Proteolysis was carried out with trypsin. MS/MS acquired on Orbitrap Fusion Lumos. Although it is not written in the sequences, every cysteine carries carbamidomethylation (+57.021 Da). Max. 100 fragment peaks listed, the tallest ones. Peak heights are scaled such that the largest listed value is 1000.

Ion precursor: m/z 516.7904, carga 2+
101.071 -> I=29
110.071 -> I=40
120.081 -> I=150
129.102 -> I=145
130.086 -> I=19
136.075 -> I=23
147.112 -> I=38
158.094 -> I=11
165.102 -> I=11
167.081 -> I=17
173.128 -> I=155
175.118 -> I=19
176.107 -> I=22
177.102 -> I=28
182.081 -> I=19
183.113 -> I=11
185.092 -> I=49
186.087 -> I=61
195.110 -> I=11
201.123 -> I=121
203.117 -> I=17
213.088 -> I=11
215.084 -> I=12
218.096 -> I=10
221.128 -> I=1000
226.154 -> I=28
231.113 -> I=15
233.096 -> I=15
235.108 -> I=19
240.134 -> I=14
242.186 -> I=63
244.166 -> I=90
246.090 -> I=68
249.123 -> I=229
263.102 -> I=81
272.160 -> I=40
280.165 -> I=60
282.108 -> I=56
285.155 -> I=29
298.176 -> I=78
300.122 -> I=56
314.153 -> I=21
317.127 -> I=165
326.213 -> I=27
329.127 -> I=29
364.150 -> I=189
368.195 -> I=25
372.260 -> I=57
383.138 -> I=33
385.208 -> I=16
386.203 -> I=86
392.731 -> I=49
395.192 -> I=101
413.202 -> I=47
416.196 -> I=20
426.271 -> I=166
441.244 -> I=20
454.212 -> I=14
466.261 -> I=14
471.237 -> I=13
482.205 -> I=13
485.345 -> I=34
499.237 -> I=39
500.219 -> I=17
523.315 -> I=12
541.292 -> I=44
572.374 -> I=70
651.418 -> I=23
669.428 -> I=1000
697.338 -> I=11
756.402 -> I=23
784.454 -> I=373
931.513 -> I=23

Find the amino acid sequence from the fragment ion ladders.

Taking the precursor at m/z 516.7904 with its charge of 2+, we get a neutral mass of 1031.566 Da.

y ions in order from the C-terminus, measured from water plus a proton (19.018):
y1 147.112: +128.094 = K
y2 244.166: +97.054 = P
y3 372.260: +128.094 = K
y4 485.345: +113.085 = L/I
y5 572.374: +87.029 = S
y6 669.428: +97.054 = P
y7 784.454: +115.026 = D
Taking the last y ion from MH+ leaves 248.12 = maybe F + T; order not shown

b series from the N-terminal end, starting value H+ (1.007):
b2 249.123: +248.116 = maybe F + T; order not shown
b3 364.150: +115.027 = D

These steps get as far as [248.116]DPSLKPK, leaving the gaps open. Each L may be isoleucine.

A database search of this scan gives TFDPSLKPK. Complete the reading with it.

248.116 Da is TF, whose residues add up to 248.116.
Calculated mass 1031.565 Da; observed 1031.566 Da.

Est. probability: 0.99
Peak assignments: 120.081 = immonium F | 129.102 = y1-18 | 130.086 = y1-17 | 147.112 = y1 | 167.081 = internal-PS-18 | 173.128 = internal-SL-28 | 183.113 = internal-SL-18 | 185.092 = internal-PS | 201.123 = internal-SL | 213.088 = internal-DP | 221.128 = a2 | 226.154 = y2-18 | 231.113 = b2-18 | 235.108 = internal-FD-28 | 242.186 = internal-LK | 244.166 = y2 | 249.123 = b2 | 263.102 = internal-FD | 280.165 = internal-PSL-18 | 298.176 = internal-PSL | 326.213 = y6-18^2+ | 364.150 = b3 | 372.260 = y3 | 386.203 = b7-18^2+ | 392.731 = y7^2+ | 413.202 = internal-DPSL | 426.271 = internal-PSLK | 466.261 = y8^2+ | 485.345 = y4 | 572.374 = y5 | 651.418 = y6-18 | 669.428 = y6 | 784.454 = y7